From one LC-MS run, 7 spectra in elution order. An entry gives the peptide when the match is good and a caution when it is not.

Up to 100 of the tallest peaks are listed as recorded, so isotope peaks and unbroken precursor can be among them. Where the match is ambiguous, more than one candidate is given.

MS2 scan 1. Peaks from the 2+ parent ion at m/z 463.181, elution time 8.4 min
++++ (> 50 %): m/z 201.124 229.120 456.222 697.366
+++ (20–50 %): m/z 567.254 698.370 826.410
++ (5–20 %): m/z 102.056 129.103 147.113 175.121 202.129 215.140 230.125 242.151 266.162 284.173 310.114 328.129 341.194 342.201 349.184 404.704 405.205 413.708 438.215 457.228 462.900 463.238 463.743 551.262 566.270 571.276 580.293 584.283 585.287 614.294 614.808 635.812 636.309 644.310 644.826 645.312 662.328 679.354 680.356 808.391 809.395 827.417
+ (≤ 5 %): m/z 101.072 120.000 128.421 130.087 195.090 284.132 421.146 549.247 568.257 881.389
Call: unassigned

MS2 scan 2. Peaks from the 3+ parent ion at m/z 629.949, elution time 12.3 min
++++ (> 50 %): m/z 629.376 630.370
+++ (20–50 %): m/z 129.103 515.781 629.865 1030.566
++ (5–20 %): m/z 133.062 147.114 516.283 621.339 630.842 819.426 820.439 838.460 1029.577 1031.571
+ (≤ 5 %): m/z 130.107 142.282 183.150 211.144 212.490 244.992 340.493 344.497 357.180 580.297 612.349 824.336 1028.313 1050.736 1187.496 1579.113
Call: not identified

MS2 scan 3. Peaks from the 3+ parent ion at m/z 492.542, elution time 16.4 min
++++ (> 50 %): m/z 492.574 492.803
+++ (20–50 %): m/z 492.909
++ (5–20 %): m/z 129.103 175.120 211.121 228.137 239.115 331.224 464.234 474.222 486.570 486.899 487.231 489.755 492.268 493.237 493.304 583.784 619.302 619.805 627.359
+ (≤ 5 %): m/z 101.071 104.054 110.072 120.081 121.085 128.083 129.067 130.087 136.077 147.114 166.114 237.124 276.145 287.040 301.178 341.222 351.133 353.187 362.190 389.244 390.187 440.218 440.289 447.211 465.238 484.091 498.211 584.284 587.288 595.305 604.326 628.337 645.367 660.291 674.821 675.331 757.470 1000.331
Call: none found

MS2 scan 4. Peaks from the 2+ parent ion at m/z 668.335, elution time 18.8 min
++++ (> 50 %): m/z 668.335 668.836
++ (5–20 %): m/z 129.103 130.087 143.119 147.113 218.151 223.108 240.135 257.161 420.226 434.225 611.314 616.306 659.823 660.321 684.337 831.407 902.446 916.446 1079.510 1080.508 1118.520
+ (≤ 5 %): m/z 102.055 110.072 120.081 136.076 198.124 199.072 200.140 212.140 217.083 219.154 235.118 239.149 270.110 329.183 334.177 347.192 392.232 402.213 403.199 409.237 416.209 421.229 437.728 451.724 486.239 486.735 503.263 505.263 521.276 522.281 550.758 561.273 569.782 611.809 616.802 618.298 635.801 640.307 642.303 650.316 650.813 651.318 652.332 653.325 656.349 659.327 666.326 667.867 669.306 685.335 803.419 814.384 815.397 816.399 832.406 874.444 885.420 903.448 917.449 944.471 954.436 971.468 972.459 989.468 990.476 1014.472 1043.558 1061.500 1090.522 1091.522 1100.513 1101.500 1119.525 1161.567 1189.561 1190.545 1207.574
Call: no reliable match

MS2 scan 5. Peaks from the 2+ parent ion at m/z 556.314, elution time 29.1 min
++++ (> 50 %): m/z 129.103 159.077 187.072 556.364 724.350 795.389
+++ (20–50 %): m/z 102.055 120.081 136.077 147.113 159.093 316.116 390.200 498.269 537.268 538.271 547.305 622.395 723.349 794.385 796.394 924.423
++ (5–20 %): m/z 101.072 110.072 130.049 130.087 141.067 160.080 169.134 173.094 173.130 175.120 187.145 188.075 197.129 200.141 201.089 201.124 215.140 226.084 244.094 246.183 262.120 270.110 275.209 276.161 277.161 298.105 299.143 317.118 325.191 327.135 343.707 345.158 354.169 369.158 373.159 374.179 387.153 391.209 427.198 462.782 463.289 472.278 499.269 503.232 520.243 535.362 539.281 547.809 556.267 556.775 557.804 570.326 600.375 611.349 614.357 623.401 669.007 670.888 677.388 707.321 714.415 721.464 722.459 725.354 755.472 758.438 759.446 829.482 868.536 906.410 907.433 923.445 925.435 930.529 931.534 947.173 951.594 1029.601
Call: ENFVSLFKK
Confidence: 0.90
PTMs: none
Molecular formula: C53H82N12O14
Bond coverage: 6 of 8
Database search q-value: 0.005
Protein match: Flagellar hook-length control protein FliK (SAMN02745219_03220, A0A1M6LS33)
Ions assigned:
147.113: y1 +K
275.209: y2 +K
535.362: y4 +LF
622.395: y5 +S
721.464: y6 +V
868.536: y7 +F
244.094: b2 +EN
129.103: y1-H2O
130.087: y1-NH3
226.084: b2-H2O
102.055: a1
547.305: precursor-H2O++
120.081: F immonium
547.809: precursor-H2O++ isotope
623.401: y5 isotope

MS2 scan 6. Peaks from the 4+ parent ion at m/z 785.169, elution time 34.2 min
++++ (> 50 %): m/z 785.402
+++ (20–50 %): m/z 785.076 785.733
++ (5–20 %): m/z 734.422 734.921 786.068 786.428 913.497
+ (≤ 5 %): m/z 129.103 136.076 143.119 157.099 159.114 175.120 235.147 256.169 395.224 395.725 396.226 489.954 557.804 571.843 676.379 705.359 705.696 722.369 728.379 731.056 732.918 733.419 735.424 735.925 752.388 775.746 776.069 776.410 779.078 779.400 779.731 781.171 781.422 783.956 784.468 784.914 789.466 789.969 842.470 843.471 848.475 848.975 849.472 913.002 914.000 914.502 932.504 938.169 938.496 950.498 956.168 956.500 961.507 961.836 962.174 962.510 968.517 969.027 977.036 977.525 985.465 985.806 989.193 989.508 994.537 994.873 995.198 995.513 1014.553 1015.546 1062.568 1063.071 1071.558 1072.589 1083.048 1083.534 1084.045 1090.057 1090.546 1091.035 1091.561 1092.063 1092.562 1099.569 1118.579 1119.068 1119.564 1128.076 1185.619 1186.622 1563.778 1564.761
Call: not identified

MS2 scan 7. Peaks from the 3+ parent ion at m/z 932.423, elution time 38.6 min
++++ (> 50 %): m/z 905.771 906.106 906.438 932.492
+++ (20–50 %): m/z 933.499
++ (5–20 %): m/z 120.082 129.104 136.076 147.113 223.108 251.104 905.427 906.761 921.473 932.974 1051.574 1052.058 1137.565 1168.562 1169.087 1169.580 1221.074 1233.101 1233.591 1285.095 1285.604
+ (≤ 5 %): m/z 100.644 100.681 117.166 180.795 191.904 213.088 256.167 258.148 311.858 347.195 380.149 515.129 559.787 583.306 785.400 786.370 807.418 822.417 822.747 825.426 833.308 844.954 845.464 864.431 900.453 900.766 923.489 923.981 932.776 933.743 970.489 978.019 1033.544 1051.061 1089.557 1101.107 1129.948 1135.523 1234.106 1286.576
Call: unassigned

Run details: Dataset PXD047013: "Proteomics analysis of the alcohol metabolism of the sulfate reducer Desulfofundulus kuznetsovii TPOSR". Sample species: Desulfofundulus sp. TPOSR. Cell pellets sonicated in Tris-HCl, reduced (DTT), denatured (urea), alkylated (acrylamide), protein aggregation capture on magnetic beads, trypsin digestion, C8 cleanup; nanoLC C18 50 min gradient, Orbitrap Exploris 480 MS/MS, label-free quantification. Sample conditions: strain: TPOSR (DSM 110707); genome: GCF_011393055.1; material: cells; treatment: lactate (20 mM) as electron donor; time: mid-exponential phase. Protease used: trypsin. MS2 spectra: HCD, acquired on Orbitrap Exploris 480.